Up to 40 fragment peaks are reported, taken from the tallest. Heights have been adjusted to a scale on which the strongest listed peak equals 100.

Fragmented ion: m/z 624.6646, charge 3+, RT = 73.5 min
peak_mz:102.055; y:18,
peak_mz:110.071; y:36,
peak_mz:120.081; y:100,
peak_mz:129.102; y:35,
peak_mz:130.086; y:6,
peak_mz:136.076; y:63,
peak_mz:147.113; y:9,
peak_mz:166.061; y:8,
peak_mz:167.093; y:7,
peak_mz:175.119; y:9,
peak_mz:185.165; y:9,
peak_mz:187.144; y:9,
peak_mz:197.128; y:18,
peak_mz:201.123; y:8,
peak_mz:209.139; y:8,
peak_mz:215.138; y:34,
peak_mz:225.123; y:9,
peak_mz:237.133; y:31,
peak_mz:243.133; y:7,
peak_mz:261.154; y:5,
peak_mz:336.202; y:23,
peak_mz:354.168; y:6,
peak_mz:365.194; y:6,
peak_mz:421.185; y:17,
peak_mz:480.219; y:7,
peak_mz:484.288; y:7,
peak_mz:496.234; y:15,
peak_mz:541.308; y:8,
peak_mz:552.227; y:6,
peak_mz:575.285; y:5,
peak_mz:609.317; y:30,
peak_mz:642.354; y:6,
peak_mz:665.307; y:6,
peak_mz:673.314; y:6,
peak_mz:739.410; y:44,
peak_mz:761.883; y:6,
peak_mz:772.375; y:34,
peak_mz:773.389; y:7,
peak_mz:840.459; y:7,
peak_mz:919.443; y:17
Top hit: VHVC[+57.0215]LYFITPTGHSLK
Reliability: 99%
PTMs: carbamidomethylation on C4; Monoisotopic mass: 1870.9764 Da; Mass error: -2.4 ppm; Explained intensity: 80%; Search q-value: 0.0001; Order not shown by the fragments: V1-H2, H13-L15
Fragment ions:
147.113	y1
484.288	y4
541.308	y5
642.354	y6
739.410	y7
840.459	y8
237.133	b2
336.202	b3
496.234	b4
609.317	b5
772.375	b6
919.443	b7
129.102	y1-H2O
130.086	y1-NH3
209.139	a2
187.144	internal IT-CO
197.128	internal IT-H2O
201.123	internal SL
215.138	internal IT
480.219	internal PTGHS
110.071	H immonium
120.081	F immonium
136.076	Y immonium

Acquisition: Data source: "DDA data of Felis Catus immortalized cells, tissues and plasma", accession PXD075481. Sample from Felis catus. The sample: material: brain tissue; health: healthy. For digestion, trypsin was used. The fragmentation method was HCD, and the measurements were made on Q Exactive HF.